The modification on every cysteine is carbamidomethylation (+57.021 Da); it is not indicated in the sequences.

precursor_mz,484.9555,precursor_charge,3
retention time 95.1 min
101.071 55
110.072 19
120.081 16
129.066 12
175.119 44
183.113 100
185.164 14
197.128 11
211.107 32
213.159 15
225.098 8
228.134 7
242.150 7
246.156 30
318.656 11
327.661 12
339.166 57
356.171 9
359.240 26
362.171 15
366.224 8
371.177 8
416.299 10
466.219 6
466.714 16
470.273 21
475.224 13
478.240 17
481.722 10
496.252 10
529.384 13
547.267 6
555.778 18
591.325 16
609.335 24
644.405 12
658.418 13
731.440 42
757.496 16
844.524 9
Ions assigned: {"175.119": "y(1)", "416.299": "y(3)", "529.384": "y(4)", "644.405": "y(5)", "731.440": "y(6)", "366.224": "y(6)^2", "844.524": "y(7)", "225.098": "b(2)", "496.252": "b(5)", "609.335": "b(6)", "478.240": "b(5)-H2O", "591.325": "b(6)-H2O", "110.072": "Imm-H"}
Candidate: HSALSLISDILKR
Confidence: high, 99%
Mods: none
Formula: C64H113N19O19
Theoretical neutral mass: 1451.8460 Da
Precursor mass error: -0.9 ppm
Protein: Nucleolar pre-ribosomal-associated protein 1 (Urb1, Q571H0)
Measured neutral mass: 1451.845 Da

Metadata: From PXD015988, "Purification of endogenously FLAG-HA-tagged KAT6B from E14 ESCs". The sample comes from Mus musculus. The sample: strain: E14 embryonic stem cells; material: nuclear extract; genotype: endogenous N-terminal FLAG-HA-tagged Kat6b; treatment: FLAG affinity purification, bait KAT6B; extract: anti-FLAG pull-down eluate, in-gel trypsin digest. Peptides were produced with trypsin as the protease. The mass spectrometer used was Orbitrap Fusion Lumos, with HCD as the fragmentation method.